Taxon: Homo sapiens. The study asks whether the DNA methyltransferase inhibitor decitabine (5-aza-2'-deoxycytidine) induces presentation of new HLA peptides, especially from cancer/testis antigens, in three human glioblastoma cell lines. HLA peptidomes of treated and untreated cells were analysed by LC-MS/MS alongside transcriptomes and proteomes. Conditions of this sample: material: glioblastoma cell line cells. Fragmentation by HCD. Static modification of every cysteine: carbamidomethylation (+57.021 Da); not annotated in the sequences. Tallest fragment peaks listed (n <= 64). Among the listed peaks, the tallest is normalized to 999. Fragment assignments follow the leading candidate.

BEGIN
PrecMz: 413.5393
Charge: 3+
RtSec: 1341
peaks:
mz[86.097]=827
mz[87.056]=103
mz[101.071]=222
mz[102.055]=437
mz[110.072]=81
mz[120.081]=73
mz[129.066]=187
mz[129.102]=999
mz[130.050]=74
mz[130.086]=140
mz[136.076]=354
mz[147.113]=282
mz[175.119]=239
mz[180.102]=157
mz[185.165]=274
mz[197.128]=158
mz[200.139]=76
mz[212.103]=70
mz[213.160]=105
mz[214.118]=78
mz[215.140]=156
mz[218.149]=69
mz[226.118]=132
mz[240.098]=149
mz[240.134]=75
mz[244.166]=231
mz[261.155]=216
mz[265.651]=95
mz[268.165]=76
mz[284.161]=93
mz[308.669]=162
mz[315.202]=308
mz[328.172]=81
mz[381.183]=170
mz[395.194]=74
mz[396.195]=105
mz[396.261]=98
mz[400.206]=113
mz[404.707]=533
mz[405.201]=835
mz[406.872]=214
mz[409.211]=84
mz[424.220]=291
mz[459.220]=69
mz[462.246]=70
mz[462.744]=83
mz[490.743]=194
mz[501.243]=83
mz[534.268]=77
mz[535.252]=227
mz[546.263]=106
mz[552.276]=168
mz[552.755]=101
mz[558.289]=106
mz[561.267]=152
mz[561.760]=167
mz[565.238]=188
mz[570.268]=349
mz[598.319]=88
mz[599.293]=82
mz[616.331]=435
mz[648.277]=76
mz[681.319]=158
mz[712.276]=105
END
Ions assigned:
87.056	N immonium
101.071	Q immonium
102.055	E immonium
129.102	y1-18
130.086	y1-17
136.076	Y immonium
147.113	y1
261.155	y2
424.220	y3
459.220	int. KNSE
534.268	y4-18
535.252	y4-17
552.276	y4
558.289	b5
561.267	y9-18(2+)
561.760	y9-17(2+)
570.268	y9(2+)
681.319	y5
Proposed sequence: VKNSEEQYNK
Confidence: confident, 99%
Modified residues: none | Theoretical neutral mass: 1237.5939 Da | Error: +1.8 ppm | Share of listed intensity explained: 36% | Cleavages seen: 6 of 9 | Taxon: Homo sapiens | Order taken from the database: K2-E5